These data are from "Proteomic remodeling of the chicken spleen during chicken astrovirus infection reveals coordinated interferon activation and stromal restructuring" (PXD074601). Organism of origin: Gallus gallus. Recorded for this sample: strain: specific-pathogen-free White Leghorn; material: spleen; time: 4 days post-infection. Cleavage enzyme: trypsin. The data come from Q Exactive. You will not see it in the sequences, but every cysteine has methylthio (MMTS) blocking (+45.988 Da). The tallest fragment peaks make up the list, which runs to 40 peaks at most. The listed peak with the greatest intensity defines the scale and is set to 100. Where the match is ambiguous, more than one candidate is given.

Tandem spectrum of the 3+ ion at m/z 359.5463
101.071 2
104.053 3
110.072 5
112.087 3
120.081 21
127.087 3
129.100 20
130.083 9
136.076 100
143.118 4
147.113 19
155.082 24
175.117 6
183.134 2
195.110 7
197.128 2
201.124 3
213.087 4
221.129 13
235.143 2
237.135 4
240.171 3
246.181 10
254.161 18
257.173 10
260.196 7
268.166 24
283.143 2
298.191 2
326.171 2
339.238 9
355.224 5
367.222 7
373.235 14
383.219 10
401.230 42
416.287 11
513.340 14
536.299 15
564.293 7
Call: RPFYPGLVK
How sure: high, 99%
Explained intensity: 74%
Bonds covered: 6 of 8
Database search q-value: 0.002
Termini: one end was not made by the enzyme
Peak annotations: 112.087 = immonium R-NH3, 120.081 = immonium F, 127.087 = internal-PG-CO, 136.076 = immonium Y, 147.113 = y_1, 155.082 = internal-PG, 237.135 = b_2-NH3, 246.181 = y_2, 254.161 = b_2, 257.173 = y_5++, 268.166 = internal-PGL, 373.235 = a_3, 383.219 = b_3-H2O, 401.230 = b_3, 416.287 = y_4, 513.340 = y_5, 536.299 = a_4, 564.293 = b_4